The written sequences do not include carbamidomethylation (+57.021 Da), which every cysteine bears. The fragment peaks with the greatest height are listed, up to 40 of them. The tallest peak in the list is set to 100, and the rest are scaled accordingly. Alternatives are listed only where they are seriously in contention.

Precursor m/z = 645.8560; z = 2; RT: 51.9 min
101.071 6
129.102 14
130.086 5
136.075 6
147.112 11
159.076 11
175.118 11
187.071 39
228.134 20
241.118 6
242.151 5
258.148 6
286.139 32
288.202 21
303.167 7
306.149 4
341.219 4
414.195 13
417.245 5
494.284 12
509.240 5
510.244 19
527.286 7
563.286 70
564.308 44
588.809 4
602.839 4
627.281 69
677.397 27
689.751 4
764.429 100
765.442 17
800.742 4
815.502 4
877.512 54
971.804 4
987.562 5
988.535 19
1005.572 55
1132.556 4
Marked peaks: 764.429: y6, 1005.572: y8, 877.512: y7, 564.308: y4, 187.071: b2, 286.139: b3, 677.397: y5, 288.202: y2, 228.134: int(VQ), 414.195: b4, 494.284: y8-H2O²⁺, 175.118: y1, 159.076: a2, 527.286: b5, 101.071: Imm-Q, 258.148: a3, 417.245: y3, 987.562: y8-H2O, 242.151: int(QL), 341.219: int(VQL)
Top candidate: DAVQLSIFELR
Certainty: 0.99
Modified residues: none | Monoisotopic mass: 1289.6980 Da | Error: -0.4 ppm | Intensity explained: 63% | Stretches of unproven order: D1-A2

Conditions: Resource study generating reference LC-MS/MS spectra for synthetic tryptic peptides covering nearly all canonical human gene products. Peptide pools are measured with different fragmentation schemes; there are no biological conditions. Recorded for this sample: run type: standard. Fragmentation was carried out by HCD. Sample: chemically synthesised peptides.